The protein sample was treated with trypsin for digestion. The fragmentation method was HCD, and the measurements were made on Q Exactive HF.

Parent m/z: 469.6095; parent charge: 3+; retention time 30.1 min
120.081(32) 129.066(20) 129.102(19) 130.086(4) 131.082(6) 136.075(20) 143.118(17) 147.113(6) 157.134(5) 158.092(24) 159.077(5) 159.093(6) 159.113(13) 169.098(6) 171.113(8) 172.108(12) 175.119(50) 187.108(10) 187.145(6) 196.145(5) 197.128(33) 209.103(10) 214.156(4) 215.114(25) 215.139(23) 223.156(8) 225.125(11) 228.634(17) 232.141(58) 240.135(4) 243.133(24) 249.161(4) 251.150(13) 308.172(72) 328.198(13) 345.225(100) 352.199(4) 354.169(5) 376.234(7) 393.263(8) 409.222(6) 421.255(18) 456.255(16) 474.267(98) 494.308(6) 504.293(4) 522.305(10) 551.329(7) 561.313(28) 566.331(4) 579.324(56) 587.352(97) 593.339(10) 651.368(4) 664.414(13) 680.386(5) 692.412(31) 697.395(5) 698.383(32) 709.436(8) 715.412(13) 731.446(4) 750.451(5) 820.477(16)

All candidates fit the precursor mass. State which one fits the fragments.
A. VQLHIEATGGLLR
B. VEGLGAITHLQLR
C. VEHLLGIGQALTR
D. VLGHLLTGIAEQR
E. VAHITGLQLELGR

E; VAHITGLQLELGR.

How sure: secure
Peaks accounted for: int TG-CO = 131.082, a2 = 143.118, y1-NH3 = 158.092, int TG = 159.077, b2 = 171.113, y1 = 175.119, int IT-CO = 187.145, int IT-H2O = 197.128, int AH = 209.103, y2-NH3 = 215.114, int IT = 215.139, int HI-CO = 223.156, int LE-H2O = 225.125, y4-H2O(2+) = 228.634, y2 = 232.141, int LE = 243.133, int HI = 251.150, b3 = 308.172, y3-NH3 = 328.198, y3 = 345.225, int HIT = 352.199, a4 = 393.263, int HITG = 409.222, b4 = 421.255, y4-H2O = 456.255, y4 = 474.267, a5 = 494.308, b5-H2O = 504.293, b5 = 522.305, a6 = 551.329, b6-H2O = 561.313, b6 = 579.324, y5 = 587.352, a7 = 664.414, b7 = 692.412, y6-H2O = 697.395, y6-NH3 = 698.383, y6 = 715.412